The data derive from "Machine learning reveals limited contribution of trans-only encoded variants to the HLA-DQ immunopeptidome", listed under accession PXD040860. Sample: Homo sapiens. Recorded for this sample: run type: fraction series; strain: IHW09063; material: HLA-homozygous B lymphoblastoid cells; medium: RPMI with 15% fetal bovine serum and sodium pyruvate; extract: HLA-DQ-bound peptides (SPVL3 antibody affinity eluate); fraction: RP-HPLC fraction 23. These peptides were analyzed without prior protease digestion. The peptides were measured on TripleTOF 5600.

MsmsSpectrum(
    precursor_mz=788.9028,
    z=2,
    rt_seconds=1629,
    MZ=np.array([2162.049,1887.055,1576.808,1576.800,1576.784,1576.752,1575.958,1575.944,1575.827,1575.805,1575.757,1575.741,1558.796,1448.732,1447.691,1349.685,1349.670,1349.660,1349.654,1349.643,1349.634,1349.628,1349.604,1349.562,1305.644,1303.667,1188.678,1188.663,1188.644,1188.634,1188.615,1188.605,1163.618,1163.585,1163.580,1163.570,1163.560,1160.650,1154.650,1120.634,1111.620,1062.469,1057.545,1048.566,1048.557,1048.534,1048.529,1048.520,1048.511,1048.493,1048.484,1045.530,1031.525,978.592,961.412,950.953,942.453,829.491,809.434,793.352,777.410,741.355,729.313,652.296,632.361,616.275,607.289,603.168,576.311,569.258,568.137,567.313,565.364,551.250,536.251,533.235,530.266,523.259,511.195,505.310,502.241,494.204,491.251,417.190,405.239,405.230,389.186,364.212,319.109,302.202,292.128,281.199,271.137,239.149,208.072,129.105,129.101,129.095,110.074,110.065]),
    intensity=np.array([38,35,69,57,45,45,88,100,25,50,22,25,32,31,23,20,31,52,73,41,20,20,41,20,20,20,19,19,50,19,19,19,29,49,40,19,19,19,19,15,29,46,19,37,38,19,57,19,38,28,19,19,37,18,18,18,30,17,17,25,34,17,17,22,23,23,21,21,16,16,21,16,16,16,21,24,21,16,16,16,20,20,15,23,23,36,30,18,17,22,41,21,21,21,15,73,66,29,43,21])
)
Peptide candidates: {"KVWDGTRTPFPSW": "90%"}
Modifications: none | Chemical formula: C75H105N19O19 | Mass error: +4.8 ppm | Bond coverage: 6 of 12 | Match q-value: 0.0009 | Organism: Homo sapiens | Measured neutral mass: 1575.791 Da
Peak annotations:
* 292.13 = y2
* 389.19 = y3
* 536.25 = y4
* 1048.52 = y9
* 1163.56 = y10
* 1188.62 = b10
* 1349.63 = y11
* 1576.78 = precursor